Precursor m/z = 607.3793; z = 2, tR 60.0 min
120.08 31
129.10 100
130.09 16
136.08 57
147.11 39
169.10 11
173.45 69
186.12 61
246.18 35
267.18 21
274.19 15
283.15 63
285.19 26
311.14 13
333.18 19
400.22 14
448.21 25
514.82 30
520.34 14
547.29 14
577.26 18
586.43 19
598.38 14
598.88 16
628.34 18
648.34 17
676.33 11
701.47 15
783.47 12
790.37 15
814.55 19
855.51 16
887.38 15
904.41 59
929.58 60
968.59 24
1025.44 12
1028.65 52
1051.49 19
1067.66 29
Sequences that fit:
- GKVDLDKVIVK | very high, 99%
Modified residues: none | Explained intensity: 56% | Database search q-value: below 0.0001 | Protein match: ABC transporter, substrate-binding protein, family 5 (CLOSTASPAR_00787, C0CUY6) | Position in protein: 262-272 | Precursor neutral mass: 1212.744 Da | Residues the ladder does not order: G1-K2, K7-V8
Peaks accounted for: 129.10 = y1-H2O, 130.09 = y1-NH3, 147.11 = y1, 169.10 = b2-NH3, 186.12 = b2, 246.18 = y2, 267.18 = b3-H2O, 285.19 = b3, 400.22 = b4, 514.82 = y9(2+), 586.43 = y5, 598.38 = precursor-H2O(2+), 598.88 = precursor-NH3(2+), 628.34 = b6, 701.47 = y6, 814.55 = y7, 855.51 = b8, 929.58 = y8, 968.59 = b9, 1028.65 = y9, 1067.66 = b10

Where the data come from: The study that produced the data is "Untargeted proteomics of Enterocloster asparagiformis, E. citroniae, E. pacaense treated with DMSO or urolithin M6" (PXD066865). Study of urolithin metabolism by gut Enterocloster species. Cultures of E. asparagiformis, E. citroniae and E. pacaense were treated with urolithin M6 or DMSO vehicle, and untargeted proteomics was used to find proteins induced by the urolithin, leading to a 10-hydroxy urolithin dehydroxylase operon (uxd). The proteins underwent trypsin digestion. Instrument: Orbitrap Fusion.